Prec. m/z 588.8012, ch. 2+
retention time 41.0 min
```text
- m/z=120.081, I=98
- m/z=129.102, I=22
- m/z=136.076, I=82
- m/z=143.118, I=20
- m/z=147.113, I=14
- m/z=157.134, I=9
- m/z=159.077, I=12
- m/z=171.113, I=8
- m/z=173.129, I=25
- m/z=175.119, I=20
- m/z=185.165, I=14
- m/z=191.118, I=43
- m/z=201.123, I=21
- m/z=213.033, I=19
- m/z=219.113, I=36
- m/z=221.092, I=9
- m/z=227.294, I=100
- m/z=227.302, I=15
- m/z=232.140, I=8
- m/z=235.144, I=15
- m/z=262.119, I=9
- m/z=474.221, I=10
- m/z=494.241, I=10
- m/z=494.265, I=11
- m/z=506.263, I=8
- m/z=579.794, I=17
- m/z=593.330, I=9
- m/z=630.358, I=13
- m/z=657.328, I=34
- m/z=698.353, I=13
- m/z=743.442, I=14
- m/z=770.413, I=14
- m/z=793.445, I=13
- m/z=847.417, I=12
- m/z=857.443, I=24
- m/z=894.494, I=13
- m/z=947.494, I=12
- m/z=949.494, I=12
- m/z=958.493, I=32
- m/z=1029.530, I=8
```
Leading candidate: FATSLYSM[Oxidation]IK, probability 99%
PTMs: oxidation on M8
Chemical formula: C54H85N11O16S
Calculated mass: 1175.5896 Da
Precursor error: -1.5 ppm
Matched intensity: 60%
Backbone bonds with an ion: 7 of 9
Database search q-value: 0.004
Organism: Homo sapiens
Observed mass: 1175.588 Da
Stretches of unproven order: S7-I9
Marked peaks:
120.081	Imm-F
136.076	Imm-Y
191.118	a2
219.113	b2
657.328	y5
958.493	y8
173.129	internal-SL-CO
857.443	y7
129.102	y1-H2O
201.123	internal-SL
579.794	parent-H2O²⁺
147.113	y1
770.413	y6
894.494	y8-CH4SO
793.445	y7-CH4SO
494.265	y4
593.330	y5-CH4SO
506.263	y9-H2O²⁺
1029.530	y9

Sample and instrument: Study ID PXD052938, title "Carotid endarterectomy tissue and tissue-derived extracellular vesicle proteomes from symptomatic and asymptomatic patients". The sample was sourced from Homo sapiens. The protease used was trypsin. Instrument = Orbitrap Exploris 480; fragmentation = HCD.